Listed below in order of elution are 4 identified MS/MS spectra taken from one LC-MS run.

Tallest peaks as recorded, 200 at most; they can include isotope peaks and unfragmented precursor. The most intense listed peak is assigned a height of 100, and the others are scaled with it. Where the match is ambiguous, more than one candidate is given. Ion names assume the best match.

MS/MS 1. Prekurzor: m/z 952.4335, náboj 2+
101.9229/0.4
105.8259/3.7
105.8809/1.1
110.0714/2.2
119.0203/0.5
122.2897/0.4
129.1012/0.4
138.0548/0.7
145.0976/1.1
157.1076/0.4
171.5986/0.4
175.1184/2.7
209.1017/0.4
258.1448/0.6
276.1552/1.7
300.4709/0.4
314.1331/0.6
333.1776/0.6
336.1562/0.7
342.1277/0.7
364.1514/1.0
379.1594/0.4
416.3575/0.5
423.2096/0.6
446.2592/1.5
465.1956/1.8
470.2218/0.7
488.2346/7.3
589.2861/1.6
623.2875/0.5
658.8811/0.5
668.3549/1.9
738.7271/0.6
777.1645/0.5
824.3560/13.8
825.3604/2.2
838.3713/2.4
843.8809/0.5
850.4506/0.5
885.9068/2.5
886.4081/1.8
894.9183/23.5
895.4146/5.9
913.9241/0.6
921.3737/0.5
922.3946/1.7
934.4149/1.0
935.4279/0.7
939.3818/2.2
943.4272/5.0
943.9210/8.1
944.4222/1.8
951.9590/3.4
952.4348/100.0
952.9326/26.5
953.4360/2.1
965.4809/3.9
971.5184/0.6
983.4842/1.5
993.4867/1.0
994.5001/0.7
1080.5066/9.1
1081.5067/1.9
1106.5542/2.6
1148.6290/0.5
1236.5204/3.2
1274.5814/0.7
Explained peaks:
175.1184,y1 +R
824.3560,y7
939.3818,y8 +D
1236.5204,y11 +PAE
838.3713,y14²⁺ +PWR
894.9183,y15²⁺ +L
668.3549,b5
965.4809,b8 +PAE
1080.5066,b9 +D
1274.5814,b11 +GH
157.1076,y1-H2O
921.3737,y8-H2O
885.9068,y15-H2O²⁺
943.4272,precursor-H2O²⁺
943.9210,precursor-NH3²⁺
952.4348,precursor²⁺
209.1017,int(HA)
110.0714,imm H
825.3604,y7+i
886.4081,y15-H2O²⁺+i
895.4146,y15²⁺+i
944.4222,precursor-NH3²⁺+i
952.9326,precursor²⁺+i
953.4360,precursor²⁺+2i
1081.5067,b9+i
Peptide candidates:
1. DLPWRPAEDGHSHAC(cam)R, probable
Formula: C80H118N28O25S
Intensity explained: 83%
Backbone bonds with an ion: 7 of 15
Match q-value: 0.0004
Observed mass: 1902.852 Da
Stretches of unproven order: P3-R5, P6-E8, G10-H11, S12-C15

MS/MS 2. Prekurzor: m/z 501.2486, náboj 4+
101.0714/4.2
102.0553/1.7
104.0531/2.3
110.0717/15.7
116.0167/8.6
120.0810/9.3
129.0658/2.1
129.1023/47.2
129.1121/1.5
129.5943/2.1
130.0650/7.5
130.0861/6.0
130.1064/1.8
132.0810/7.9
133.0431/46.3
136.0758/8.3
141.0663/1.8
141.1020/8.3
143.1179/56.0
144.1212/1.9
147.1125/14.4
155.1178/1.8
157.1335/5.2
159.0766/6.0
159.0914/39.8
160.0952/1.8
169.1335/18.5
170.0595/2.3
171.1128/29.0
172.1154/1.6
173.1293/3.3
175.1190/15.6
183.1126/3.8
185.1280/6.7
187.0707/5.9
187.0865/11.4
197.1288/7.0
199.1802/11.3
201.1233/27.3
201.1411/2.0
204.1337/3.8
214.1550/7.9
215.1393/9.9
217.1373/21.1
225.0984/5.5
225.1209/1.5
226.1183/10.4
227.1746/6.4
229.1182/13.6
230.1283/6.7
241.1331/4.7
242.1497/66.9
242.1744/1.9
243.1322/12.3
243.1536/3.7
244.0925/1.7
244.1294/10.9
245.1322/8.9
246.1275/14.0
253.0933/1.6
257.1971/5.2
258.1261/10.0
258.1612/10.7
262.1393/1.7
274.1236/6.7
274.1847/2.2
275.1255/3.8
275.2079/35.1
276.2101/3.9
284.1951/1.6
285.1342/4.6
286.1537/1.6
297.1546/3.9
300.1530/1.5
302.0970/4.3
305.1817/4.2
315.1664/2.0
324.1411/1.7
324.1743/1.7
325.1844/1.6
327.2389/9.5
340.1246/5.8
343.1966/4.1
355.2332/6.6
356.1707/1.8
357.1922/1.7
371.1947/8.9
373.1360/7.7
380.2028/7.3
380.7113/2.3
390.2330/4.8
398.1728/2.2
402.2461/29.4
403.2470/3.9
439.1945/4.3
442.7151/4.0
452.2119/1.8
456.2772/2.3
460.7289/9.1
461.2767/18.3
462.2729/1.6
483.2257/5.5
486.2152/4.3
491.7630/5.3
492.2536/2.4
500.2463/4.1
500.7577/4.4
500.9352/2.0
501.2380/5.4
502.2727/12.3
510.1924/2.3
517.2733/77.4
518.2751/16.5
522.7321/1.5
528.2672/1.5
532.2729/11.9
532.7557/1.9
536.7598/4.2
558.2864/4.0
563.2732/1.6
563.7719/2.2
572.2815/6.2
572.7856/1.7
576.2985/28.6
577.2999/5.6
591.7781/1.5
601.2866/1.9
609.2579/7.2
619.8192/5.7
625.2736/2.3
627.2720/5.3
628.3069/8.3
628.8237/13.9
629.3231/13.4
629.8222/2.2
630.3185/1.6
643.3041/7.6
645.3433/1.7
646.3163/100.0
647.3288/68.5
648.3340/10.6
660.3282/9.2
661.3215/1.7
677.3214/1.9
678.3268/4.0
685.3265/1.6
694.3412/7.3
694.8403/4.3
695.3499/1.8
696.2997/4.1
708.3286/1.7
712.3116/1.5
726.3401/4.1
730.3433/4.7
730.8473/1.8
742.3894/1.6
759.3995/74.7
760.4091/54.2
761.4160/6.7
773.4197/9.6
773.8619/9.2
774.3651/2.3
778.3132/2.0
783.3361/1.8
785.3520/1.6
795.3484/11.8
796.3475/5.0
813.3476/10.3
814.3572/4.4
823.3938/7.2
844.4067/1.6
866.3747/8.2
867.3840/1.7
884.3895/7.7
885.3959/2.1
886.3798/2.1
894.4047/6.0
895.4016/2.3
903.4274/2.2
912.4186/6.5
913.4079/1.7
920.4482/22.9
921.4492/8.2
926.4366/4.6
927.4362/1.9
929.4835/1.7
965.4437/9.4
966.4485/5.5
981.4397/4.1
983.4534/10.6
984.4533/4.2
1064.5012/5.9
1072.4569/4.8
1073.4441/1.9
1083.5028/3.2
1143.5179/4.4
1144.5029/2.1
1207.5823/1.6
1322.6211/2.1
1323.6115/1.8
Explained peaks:
147.1125,y1 +K
275.2079,y2 +K
390.2330,y3 +D
461.2767,y4 +A
576.2985,y5 +D
647.3288,y6 +A
324.1743,y6²⁺
380.7113,y7²⁺ +L
920.4482,y8 +C(cam)
460.7289,y8²⁺
1322.6211,y12
730.3433,y13²⁺ +H
773.8619,y14²⁺ +S
823.3938,y15²⁺ +V
171.1128,b2 +VA
357.1922,b3 +W
983.4534,b9
678.3268,b12²⁺ +VC(cam)L
129.1023,y1-H2O
130.0861,y1-NH3
257.1971,y2-H2O
129.5943,y2-NH3²⁺
558.2864,y5-H2O
315.1664,y6-H2O²⁺
903.4274,y8-NH3
452.2119,y8-NH3²⁺
965.4437,b9-H2O
483.2257,b9-H2O²⁺
532.7557,b10-H2O²⁺
143.1179,a2
300.1530,int(LAD)
302.0970,int(DAD)
340.1246,int(SHD)
373.1360,int(ADAD)
439.1945,int(VSHD)
110.0717,imm H
133.0431,imm C(cam)
159.0914,imm W
144.1212,a2+i
160.0952,imm W+i
172.1154,b2+i
276.2101,y2+i
577.2999,y5+i
648.3340,y6+i
730.8473,y13²⁺+i
774.3651,y14²⁺+i
921.4492,y8+i
966.4485,b9-H2O+i
984.4533,b9+i
Peptide candidates:
1. VAWVSHDSTVC(cam)LADADKK, confident
Formula: C86H136N24O29S
Intensity explained: 33%
Backbone bonds with an ion: 14 of 17
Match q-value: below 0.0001
Observed mass: 2000.965 Da
Stretches of unproven order: V1-A2, D7-T9
Probably co-isolated: QIELDLNR (2+), giving y1 175.1190, b2 242.1497, b3 371.1947, y3 402.2461, y4 517.2733, y6 759.3995

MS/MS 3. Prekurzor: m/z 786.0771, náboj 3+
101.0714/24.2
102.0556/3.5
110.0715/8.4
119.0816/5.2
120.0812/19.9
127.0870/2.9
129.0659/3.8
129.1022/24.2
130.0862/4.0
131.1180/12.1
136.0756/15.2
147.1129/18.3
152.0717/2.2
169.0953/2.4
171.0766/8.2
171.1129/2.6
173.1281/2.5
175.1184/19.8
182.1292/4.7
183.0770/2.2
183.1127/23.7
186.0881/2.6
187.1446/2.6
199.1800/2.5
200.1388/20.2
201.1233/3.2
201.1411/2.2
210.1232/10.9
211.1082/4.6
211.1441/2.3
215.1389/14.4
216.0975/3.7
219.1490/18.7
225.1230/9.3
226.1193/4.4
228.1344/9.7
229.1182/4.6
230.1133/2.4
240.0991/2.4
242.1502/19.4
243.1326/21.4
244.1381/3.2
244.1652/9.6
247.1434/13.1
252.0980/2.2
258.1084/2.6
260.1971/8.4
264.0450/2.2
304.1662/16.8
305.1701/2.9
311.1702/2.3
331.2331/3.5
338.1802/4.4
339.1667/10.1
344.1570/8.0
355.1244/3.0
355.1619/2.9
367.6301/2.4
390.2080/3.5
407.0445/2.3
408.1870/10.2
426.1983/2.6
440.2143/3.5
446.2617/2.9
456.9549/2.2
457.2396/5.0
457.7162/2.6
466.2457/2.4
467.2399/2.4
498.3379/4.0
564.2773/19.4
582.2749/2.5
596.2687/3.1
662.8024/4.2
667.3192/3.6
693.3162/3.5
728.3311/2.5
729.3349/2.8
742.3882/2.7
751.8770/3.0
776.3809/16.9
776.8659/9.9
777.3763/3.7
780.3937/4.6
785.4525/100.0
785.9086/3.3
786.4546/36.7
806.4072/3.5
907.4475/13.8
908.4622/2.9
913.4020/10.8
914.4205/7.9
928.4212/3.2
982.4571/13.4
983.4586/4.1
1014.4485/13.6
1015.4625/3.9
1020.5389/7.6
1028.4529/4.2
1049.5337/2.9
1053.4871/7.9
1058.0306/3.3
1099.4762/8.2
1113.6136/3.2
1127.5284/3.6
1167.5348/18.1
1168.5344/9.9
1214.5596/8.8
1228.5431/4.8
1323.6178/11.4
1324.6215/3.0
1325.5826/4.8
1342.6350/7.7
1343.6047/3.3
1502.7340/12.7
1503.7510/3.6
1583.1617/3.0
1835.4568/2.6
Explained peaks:
175.1184,y1 +R
304.1662,y2 +E
564.2773,y4 +PY
693.3162,y5 +E
806.4072,y6 +L
907.4475,y7 +T
1020.5389,y8 +L
1502.7340,y12
751.8770,y12²⁺
1058.0306,y17²⁺
242.1502,b2 +LQ
1049.5337,y17-NH3²⁺
225.1230,b2-NH3
596.2687,b5-NH3
780.3937,precursor-NH3³⁺
355.1619,int(PQE)
101.0714,imm Q
102.0556,imm E
136.0756,imm Y
305.1701,y2+i
Peptide candidates:
1. LQQENLKPQEQLTLEPYER, confident
Formula: C103H166N28O35
Intensity explained: 20%
Backbone bonds with an ion: 9 of 18
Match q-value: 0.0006
Observed mass: 2355.209 Da
Stretches of unproven order: L1-Q2, Q3-K7, P8-Q11, P16-Y17

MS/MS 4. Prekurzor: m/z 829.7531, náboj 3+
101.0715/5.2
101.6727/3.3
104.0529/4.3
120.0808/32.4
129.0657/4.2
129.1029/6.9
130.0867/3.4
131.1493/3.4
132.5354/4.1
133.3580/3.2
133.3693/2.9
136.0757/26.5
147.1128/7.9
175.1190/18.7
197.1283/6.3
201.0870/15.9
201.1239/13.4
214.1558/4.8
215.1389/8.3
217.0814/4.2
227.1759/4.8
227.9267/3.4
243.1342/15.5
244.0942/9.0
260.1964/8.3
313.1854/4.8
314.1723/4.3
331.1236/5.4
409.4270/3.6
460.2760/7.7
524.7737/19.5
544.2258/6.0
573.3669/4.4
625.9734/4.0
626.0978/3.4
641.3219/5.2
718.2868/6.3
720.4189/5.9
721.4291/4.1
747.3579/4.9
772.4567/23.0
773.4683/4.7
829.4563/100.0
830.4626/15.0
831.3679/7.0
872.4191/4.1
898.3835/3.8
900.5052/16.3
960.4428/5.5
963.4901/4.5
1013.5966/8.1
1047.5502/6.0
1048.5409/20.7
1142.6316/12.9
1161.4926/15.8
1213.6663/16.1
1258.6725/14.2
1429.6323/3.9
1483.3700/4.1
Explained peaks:
147.1128,y1 +K
260.1964,y2 +L
460.2760,y4 +AE
573.3669,y5 +I
772.4567,y7 +AQ
900.5052,y8 +Q
1013.5966,y9 +L
1142.6316,y10 +E
1213.6663,y11 +A
243.1342,b2 +LE
718.2868,b7
831.3679,b8 +L
1161.4926,b11 +SDQ
129.1029,y1-H2O
130.0867,y1-NH3
215.1389,a2
313.1854,int(QIA)
314.1723,int(IAE)
331.1236,int(SDQ)
101.0715,imm Q
Peptide candidates:
1. LEGDSTDLSDQIAELQAQIAELK, confident
Formula: C105H175N27O42
Intensity explained: 32%
Backbone bonds with an ion: 13 of 22
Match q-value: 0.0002
Observed mass: 2486.237 Da
Stretches of unproven order: L1-E2, G3-D7, S9-Q11, A17-Q18, A20-E21

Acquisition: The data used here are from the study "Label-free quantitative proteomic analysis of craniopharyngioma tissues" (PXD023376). The specimen is from Homo sapiens. Sample conditions: material: tumor tissue; clinical group: adamantinomatous craniopharyngioma. Cleavage enzyme: trypsin. Acquired on Q Exactive Plus with HCD.